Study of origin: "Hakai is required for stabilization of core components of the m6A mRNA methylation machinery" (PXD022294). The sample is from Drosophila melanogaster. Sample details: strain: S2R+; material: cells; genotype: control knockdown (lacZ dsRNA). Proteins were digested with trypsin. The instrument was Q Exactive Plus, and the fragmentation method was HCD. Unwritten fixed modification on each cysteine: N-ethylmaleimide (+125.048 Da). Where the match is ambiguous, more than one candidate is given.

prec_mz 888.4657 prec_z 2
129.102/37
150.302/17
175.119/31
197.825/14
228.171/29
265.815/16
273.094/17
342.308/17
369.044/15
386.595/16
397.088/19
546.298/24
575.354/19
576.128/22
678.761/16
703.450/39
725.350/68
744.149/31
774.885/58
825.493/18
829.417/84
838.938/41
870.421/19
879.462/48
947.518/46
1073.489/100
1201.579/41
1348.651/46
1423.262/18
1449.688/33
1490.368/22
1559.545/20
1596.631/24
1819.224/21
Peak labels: 175.119 y1 +R | 546.298 y6 | 829.417 y9 +PGE | 1073.489 y11 +DE | 1201.579 y12 +K | 1348.651 y13 +F | 1449.688 y14 +T | 725.350 y14++ | 774.885 y15++ +V | 838.938 y16++ +K | 228.171 b2 +VK | 575.354 b5 +VTF | 703.450 b6 +K | 947.518 b8 +DE | 879.462 p-H2O++
Peptide call: VKVTFKDEPGEGSGVAR (confident)
Molecular formula: C77H126N22O26; Calculated mass: 1774.9214 Da; Explained intensity: 65%; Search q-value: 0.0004; Protein: E3 ubiquitin-protein ligase hyd (hyd, P51592); Position in protein: 2382-2398; Protein's organism: Drosophila melanogaster; Stretches of unproven order: D7-E8, P9-E11, G12-A16